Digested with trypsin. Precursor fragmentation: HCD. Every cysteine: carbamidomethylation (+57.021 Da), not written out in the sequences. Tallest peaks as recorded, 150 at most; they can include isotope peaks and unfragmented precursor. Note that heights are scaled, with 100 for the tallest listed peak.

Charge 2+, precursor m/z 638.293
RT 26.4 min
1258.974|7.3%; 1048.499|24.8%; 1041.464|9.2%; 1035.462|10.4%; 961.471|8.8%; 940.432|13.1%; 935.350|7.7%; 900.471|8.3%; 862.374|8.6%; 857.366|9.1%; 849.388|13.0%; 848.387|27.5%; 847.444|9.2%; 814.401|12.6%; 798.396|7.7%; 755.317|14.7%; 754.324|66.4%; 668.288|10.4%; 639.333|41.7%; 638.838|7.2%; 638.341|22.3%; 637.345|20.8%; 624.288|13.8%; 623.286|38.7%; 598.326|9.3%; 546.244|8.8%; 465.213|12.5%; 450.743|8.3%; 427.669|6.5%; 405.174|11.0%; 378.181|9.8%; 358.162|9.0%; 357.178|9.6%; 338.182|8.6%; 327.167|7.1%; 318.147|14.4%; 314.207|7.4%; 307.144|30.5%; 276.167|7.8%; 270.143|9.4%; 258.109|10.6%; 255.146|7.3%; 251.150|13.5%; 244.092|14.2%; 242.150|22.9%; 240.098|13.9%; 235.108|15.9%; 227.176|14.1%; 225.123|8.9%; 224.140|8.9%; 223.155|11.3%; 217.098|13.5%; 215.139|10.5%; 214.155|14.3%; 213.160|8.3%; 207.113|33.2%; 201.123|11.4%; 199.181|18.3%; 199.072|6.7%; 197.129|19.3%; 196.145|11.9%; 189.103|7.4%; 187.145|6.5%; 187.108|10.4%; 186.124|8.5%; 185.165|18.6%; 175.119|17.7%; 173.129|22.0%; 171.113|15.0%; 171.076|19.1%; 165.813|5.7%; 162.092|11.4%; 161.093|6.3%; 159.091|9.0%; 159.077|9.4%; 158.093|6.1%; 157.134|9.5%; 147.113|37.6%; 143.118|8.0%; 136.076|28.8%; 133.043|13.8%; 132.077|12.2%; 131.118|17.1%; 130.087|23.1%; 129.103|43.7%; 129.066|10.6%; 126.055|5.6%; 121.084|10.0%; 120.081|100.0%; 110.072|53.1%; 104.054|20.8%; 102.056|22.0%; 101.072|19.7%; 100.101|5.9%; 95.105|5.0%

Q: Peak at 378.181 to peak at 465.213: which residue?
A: The observed gap, 87.032, agrees with the residue mass of serine (S), 87.032.

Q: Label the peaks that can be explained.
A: {"104.054": "Imm-M", "120.081": "Imm-F", "121.084": "Imm-F 13C", "129.103": "y1-H2O", "130.087": "y1-NH3", "133.043": "Imm-C(cam)", "147.113": "y1", "207.113": "a2", "217.098": "b2-H2O", "235.108": "b2", "307.144": "y2", "318.147": "b3-H2O", "378.181": "y3", "405.174": "b4-H2O", "465.213": "y4", "623.286": "y6", "624.288": "y6 13C", "754.324": "y7", "940.432": "y9", "1041.464": "y10"}

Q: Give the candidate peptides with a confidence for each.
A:
1) FSTSVMGTSACK, 99%

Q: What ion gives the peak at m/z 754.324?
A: m/z 754.324 corresponds to y7, i.e. the last 7 residues (MGTSACK), charge 1+.

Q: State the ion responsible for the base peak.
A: The peak at m/z 120.081 comes from Imm-F, that is, the immonium ion of phenylalanine.

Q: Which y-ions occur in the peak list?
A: y1, y2, y3, y4, y6, y7, y9 and y10.